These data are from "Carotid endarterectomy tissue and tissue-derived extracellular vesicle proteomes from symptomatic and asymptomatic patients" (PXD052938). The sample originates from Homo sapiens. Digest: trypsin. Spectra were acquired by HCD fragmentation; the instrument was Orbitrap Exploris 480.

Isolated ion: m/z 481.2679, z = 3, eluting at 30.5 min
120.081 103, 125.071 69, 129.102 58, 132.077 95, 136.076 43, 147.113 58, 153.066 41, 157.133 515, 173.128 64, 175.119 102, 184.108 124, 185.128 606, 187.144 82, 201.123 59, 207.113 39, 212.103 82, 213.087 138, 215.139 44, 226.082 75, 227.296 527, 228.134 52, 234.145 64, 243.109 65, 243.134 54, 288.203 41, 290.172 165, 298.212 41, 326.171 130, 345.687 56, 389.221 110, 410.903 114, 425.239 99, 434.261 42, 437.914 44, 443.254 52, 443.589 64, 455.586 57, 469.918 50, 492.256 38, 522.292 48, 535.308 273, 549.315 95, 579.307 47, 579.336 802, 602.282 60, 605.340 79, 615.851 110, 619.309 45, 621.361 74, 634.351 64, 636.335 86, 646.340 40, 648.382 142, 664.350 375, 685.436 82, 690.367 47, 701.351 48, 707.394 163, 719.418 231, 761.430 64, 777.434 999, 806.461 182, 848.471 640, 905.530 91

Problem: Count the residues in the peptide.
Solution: It contains 13 residues.

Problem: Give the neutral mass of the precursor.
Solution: Computed: 1440.782 Da. Method: (m/z − 1.00728) × 3.

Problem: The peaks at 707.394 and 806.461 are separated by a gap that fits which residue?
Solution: Difference 99.067, in line with valine (V) (residue mass 99.068).

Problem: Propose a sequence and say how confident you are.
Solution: NPPDIVVQPGHIR - 99%

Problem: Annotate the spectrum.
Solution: y(1) (175.12), y(2) (288.20), y(5) (579.34), y(5)++ (290.17), y(6) (707.39), y(7) (806.46), y(8) (905.53), y(11)++ (615.85), y(11)+++ (410.90), y(12)+++ (443.25), b(2) (212.10), b(6) (636.34), y(6)-NH3 (690.37), y(6)-NH3++ (345.69), b(6)-NH3 (619.31), a(2) (184.11), int PDI (326.17), int PDIV (425.24), int PPDIV (522.29), int PPDIVV (621.36), y(12)+++ isotope (443.59)